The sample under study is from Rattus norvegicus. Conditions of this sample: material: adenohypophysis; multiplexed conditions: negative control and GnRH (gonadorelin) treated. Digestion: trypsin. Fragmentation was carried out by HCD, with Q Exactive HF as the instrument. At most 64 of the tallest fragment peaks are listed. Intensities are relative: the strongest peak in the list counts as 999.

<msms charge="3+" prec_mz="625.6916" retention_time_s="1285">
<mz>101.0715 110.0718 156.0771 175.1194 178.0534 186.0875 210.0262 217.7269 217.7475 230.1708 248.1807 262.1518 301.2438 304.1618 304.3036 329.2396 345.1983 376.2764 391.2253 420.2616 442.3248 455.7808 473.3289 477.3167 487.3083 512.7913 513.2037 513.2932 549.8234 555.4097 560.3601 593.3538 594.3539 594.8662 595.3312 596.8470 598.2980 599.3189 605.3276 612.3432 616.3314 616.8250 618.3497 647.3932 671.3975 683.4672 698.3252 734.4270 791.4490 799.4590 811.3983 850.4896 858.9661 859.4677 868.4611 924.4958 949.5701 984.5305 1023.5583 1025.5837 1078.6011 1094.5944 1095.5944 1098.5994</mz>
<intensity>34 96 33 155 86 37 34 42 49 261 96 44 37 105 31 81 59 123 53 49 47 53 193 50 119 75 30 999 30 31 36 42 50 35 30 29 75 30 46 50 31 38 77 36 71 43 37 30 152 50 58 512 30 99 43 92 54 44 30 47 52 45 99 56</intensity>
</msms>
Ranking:
  [+229.1629]-DK[+229.1629]HADPEFTK[+229.1629] - 99%
Mods: a TMT 6/10/11-plex tag on the N-terminus, a TMT 6/10/11-plex tag on K2 and a TMT 6/10/11-plex tag on K10
Explained intensity: 41%
Cleavages seen: 5 of 9
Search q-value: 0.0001
Neutral mass: 1874.053 Da
Order taken from the database: K2-H3, P6-T9
Annotated peaks: imm. H at 110.0718; whole tag at 230.1708; b1 at 345.1983; y1 at 376.2764; b3++ at 420.2616; b4++ at 455.7808; b5++ at 513.2932; y5 at 850.4896; b5 at 1025.5837